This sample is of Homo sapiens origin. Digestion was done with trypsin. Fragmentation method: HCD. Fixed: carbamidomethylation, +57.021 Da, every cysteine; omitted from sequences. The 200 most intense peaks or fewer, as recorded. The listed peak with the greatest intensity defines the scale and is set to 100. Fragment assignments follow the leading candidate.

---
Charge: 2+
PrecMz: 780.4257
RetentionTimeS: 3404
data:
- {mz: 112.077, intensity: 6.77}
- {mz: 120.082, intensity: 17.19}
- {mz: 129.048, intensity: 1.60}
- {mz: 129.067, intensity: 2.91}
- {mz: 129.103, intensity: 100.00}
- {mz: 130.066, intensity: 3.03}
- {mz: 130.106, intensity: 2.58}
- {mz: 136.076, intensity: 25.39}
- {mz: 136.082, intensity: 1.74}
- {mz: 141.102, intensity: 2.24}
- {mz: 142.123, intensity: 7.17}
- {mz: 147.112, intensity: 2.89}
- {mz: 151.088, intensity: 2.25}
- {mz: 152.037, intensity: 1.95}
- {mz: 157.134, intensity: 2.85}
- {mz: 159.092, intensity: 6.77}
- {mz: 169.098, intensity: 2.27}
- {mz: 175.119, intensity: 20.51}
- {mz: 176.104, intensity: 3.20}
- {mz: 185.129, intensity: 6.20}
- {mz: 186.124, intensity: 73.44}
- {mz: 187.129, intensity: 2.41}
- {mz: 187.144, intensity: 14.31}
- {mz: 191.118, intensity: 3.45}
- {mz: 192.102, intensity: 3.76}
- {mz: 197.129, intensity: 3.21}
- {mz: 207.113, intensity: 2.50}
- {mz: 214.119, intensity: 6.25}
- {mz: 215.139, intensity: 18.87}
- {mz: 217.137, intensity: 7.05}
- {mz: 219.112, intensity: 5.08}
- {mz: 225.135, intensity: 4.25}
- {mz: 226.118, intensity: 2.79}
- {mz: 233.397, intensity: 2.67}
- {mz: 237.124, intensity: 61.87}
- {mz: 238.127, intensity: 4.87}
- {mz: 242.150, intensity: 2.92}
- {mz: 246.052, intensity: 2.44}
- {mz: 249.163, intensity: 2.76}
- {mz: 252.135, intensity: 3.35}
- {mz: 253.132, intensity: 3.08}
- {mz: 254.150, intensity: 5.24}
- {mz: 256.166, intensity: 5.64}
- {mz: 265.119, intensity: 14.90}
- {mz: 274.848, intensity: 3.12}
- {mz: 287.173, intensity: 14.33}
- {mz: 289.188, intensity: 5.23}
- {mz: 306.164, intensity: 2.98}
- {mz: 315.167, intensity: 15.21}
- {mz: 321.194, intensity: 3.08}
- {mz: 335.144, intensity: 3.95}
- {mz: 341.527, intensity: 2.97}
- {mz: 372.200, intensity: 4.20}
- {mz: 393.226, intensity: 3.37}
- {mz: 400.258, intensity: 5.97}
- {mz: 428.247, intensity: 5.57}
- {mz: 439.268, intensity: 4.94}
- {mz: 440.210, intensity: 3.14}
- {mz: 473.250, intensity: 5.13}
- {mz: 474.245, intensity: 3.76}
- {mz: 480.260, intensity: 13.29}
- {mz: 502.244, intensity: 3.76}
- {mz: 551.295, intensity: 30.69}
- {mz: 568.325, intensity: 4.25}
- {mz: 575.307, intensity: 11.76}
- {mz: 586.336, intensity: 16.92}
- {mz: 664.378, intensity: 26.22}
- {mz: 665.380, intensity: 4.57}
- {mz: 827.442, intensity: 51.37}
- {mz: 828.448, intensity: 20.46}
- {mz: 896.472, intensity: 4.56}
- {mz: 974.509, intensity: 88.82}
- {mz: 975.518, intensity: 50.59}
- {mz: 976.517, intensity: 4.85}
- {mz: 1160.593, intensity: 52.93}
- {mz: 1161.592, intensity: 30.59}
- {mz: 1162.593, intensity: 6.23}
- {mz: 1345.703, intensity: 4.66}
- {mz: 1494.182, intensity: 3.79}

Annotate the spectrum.
974.509 = y8, 186.124 = int GK, 1160.593 = y9, 827.442 = y7, 975.518 = y8 isotope, 551.295 = y5, 1161.592 = y9 isotope, 664.378 = y6, 136.076 = imm. Y, 175.119 = y1, 828.448 = y7 isotope, 215.139 = b2, 120.082 = imm. F, 586.336 = b5, 287.173 = int TGK, 187.144 = a2, 480.260 = y4, 575.307 = b10-H2O++, 159.092 = imm. W, 1162.593 = y9 2nd isotope, 185.129 = int IA, 400.258 = b4, 254.150 = b3-H2O, 473.250 = int TGKW, 219.112 = int AF, 976.517 = y8 2nd isotope, 1345.703 = y11, 665.380 = y6 isotope, 896.472 = b7, 568.325 = b5-H2O, 191.118 = int AF-CO, 393.226 = y3, 197.129 = b2-H2O, 157.134 = int IA-CO, 187.129 = int GK isotope

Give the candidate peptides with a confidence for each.
ITGKWFYIASAFR 99%

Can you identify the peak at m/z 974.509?
The ion at m/z 974.509 is y8, corresponding to the last 8 residues (FYIASAFR), charge 1+.

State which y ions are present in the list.
y1, y3, y4, y5, y6, y7, y8, y9 and y11.

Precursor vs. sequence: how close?
The m/z calculates to 780.4221, so the error is +4.6 ppm.